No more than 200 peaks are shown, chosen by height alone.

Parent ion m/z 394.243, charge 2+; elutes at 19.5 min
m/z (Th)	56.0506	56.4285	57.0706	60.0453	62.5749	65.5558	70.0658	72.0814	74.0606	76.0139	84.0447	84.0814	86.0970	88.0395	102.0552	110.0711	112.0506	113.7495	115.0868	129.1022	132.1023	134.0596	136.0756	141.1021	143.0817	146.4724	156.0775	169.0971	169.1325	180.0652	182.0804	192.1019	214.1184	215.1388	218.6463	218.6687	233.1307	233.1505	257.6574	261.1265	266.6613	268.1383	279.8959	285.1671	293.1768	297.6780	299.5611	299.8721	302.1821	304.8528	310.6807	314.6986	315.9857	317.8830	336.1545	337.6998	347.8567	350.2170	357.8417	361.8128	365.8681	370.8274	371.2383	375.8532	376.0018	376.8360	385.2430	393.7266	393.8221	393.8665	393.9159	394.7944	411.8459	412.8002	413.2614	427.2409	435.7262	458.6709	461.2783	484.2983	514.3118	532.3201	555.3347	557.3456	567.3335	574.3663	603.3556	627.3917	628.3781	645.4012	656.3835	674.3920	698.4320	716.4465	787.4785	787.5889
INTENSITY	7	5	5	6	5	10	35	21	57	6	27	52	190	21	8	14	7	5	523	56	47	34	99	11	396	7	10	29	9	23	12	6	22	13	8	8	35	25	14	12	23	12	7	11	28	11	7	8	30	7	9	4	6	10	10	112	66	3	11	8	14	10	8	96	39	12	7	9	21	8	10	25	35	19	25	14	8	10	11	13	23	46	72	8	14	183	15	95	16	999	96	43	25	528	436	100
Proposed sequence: AAAGRKTL 0.99
PTMs: none; Formula: C33H62N12O10; Calculated monoisotopic mass: 786.4712 Da; Share of listed intensity explained: 72%; Backbone bonds with an ion: 6 of 7; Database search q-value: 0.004; Source protein: Mitochondrial nucleoid-associated protein 1 (MTNAP1, Q9BSJ5); Position in protein: 449-456; Observed mass: 786.471 Da; Order taken from the database: G4-R5
Interpreted peaks:
| m/z | ion |
|---|---|
| 74.06 | imm(T) |
| 84.08 | imm(K-17) |
| 86.10 | imm(L/I) |
| 115.09 | a2 |
| 132.10 | y1 |
| 143.08 | b2 |
| 214.12 | b3 |
| 215.14 | y2-18 |
| 233.15 | y2 |
| 285.17 | internal AGR |
| 385.24 | prec-18^2 |
| 413.26 | internal AGRK |
| 427.24 | b5 |
| 555.33 | b6 |
| 557.35 | y5-17 |
| 574.37 | y5 |
| 627.39 | y6-18 |
| 628.38 | y6-17 |
| 645.40 | y6 |
| 656.38 | b7 |
| 698.43 | y7-18 |
| 716.45 | y7 |
| 787.48 | prec |

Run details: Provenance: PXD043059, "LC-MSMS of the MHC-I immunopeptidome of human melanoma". The analysed material came from Homo sapiens. Experimental condition: extract: MHC class I immunoprecipitated peptides. Digestion protocol: none (no protease). Acquired on orbitrap.